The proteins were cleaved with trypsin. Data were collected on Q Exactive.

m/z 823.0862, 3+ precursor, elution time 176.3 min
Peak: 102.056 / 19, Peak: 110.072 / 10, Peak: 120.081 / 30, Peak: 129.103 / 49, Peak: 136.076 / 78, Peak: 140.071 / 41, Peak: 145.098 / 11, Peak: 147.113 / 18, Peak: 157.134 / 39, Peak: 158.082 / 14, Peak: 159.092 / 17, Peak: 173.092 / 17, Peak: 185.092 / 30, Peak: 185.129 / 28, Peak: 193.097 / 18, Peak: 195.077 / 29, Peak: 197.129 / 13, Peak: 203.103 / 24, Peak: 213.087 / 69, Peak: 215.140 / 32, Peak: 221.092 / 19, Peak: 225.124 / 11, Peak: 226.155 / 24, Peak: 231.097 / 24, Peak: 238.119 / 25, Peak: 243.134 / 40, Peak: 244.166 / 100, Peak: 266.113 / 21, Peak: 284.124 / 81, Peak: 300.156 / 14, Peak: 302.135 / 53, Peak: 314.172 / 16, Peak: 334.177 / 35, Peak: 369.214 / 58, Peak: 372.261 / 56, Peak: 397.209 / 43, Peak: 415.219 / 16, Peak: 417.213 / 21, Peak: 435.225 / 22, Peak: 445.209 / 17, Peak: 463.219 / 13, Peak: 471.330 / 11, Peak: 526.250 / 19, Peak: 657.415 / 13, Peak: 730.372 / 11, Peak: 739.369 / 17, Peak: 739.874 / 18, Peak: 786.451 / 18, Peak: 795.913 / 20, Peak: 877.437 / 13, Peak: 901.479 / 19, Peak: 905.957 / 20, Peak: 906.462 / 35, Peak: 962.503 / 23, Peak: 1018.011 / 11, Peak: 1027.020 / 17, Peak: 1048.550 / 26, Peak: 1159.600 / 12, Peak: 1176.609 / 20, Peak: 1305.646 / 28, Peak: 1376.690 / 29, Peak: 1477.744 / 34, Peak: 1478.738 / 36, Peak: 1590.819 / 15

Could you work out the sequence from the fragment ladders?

Precursor m/z 823.0862 at 3+ works out to 2466.237 Da neutral mass.

Starting from water plus a proton (19.018), the y series reads from the C-terminus:
y1 147.113: +128.095 = K
y2 244.166: +97.053 = P
y3 372.261: +128.095 = K
y4 471.330: +99.069 = V
y5 657.415: +186.085 = W
y6 786.451: +129.036 = E
y7 901.479: +115.028 = D
y8 1048.550: +147.071 = F
y9 1176.609: +128.059 = Q
y10 1305.646: +129.037 = E
y11 1376.690: +71.044 = A
y12 1477.744: +101.054 = T
y13 1590.819: +113.075 = L/I
Going from the last y ion to the whole peptide (MH+): 876.43 = a gap (residues unknown)

b ladder (N-terminus first), start = proton (1.007):
b2 231.097: +230.090 = a gap consistent with E + T, or M + V
b3 302.135: +71.038 = A
b4 415.219: +113.084 = L/I
b(n) 877.437: +462.218 = a gap (residues unknown)

Together the steps give {230.090}AL{462.218}LTAEQFDEWVKPK, with each open stretch written as its mass. Mass does not tell L from I, so L stands for either.

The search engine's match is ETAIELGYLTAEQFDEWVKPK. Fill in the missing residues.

ET weighs 230.090, for the gap of 230.090.
ELGY weighs 462.211, for the gap of 462.218.
Its calculated mass is 2466.232 Da, and the precursor gives 2466.237.

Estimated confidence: 99%
Identified fragments: a1 102.056, imm F 120.081, y1-18 129.103, imm Y 136.076, int TA-28 145.098, y1 147.113, int AI-28 157.134, imm W 159.092, int TA 173.092, int AI 185.129, int GY-28 193.097, int LT-18 197.129, a2 203.103, b2-18 213.087, int LT 215.140, int GY 221.092, int IE-18 225.124, y2-18 226.155, b2 231.097, int IE 243.134, y2 244.166, b3-18 284.124, int ELG 300.156, b3 302.135, int AIE 314.172, int LGY 334.177, y3 372.261, b4-18 397.209, b4 415.219, int GYLT 435.225, int ELGY 463.219, y4 471.330, b5-18 526.250, y5 657.415, y12-18^2 730.372, y12^2 739.369, y12^2 13C 739.874, y6 786.451, y13^2 795.913, b8 877.437, y7 901.479, y15^2 905.957, y15^2 13C 906.462, y16^2 962.503, y17-18^2 1018.011, y17^2 1027.020, y8 1048.550, y9 1176.609, y10 1305.646, y11 1376.690, y12 1477.744, y12 13C 1478.738, y13 1590.819